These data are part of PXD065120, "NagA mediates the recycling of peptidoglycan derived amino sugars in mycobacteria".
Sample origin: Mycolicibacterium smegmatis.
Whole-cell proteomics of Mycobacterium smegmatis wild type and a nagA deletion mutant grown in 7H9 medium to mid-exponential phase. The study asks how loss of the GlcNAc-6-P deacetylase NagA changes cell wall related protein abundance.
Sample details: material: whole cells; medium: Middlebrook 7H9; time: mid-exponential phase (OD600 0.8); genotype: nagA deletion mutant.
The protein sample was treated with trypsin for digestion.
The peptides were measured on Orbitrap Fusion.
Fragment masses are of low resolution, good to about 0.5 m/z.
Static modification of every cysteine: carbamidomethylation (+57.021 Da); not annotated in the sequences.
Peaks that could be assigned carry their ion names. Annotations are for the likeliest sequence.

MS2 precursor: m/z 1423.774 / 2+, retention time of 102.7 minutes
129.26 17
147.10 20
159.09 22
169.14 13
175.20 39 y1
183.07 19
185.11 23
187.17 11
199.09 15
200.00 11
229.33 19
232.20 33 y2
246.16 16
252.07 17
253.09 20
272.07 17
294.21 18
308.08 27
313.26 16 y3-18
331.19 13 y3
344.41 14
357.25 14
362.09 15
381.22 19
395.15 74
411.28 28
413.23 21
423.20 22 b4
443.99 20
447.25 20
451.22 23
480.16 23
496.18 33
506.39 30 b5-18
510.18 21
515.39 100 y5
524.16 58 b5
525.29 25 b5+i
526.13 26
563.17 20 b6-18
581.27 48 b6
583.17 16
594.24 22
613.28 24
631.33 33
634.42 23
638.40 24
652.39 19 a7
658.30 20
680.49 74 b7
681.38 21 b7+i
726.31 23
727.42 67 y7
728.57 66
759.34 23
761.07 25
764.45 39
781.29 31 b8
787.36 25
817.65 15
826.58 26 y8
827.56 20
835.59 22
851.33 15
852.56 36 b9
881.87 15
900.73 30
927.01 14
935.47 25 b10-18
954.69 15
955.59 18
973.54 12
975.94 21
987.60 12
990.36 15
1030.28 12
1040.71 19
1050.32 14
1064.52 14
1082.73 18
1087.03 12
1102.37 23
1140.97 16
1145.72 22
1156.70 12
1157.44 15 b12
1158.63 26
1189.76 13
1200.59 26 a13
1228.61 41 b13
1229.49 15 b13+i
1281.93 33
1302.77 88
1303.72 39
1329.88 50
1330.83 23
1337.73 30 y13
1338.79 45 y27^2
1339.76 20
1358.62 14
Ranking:
1. VADHTGVTATFGAPLAPTLTVVPDALVGR 99%
Chemical formula: C128H208N34O39; Matched intensity: 34%; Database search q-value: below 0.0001; Species: Mycolicibacterium smegmatis; Order taken from the database: V1-A2, D3-H4, T10-G12, P14-A16, P17-V21, P23-D24, A25-L26